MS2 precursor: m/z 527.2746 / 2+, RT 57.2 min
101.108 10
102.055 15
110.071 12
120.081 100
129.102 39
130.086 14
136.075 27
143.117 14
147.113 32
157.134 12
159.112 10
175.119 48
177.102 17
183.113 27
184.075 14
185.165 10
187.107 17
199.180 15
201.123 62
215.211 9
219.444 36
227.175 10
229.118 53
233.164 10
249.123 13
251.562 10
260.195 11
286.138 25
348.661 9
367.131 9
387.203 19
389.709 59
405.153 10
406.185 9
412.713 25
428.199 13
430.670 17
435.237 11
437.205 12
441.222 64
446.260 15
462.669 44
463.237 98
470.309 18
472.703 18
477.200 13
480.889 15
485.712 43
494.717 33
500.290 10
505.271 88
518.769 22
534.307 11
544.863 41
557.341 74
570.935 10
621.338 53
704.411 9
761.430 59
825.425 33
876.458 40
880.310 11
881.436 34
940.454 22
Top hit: LDGFSVLM[Oxidation]R
Match confidence: confident
Other contenders: n/a
Modifications: oxidation on M8
Calculated mass: 1052.5325 Da
Precursor error: +2.1 ppm
Intensity explained: 35%
Source protein: Hsp70-binding protein 1 (HSPBP1, Q9NZL4)
Location: 229-237
Protein's organism: Homo sapiens
Precursor neutral mass: 1052.535 Da
Residues whose order the peaks leave open: L7-M8
Matched peaks: [(175.119, "y1"), (435.237, "y3"), (534.307, "y4"), (621.338, "y5"), (825.425, "y7"), (940.454, "y8"), (229.118, "b2"), (286.138, "b3"), (470.309, "y4-CH4SO"), (557.341, "y5-CH4SO"), (704.411, "y6-CH4SO"), (761.430, "y7-CH4SO"), (876.458, "y8-CH4SO"), (201.123, "a2"), (120.081, "imm(F)")]

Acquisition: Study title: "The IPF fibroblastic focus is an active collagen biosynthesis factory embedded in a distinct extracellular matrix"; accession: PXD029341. The sample was obtained from Homo sapiens. The sample: material: lung tissue, laser capture microdissected; clinical group: non-fibrotic control. The protease used was trypsin. Spectra from Q Exactive HF, fragmentation method HCD.